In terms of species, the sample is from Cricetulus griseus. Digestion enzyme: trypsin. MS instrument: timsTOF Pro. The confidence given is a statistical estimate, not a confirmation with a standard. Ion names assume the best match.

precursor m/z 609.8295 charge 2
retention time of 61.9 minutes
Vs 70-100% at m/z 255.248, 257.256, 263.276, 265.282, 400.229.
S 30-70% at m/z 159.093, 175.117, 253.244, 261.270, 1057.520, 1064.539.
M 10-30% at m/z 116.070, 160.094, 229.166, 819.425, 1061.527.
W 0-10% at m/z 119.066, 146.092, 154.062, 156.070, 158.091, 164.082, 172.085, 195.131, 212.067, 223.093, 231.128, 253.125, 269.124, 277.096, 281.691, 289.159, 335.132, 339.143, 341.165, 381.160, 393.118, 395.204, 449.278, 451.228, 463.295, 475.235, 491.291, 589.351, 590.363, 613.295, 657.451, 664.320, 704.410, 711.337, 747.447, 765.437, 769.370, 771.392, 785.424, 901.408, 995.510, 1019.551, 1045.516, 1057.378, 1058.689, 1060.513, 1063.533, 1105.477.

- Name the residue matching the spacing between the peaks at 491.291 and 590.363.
  The spacing of 99.072 matches valine (V), whose residue mass is 99.068.

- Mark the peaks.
  175.117 y(1), 400.229 y(3), 491.291 b(1), 590.363 b(2), 704.410 b(3), 819.425 b(4), 158.091 y(1)-NH3, 711.337 y(6)-NH3, 463.295 a(1), 159.093 imm(W)

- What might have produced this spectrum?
  [+304.2071]-WVNDPQR
Confidence: fairly confident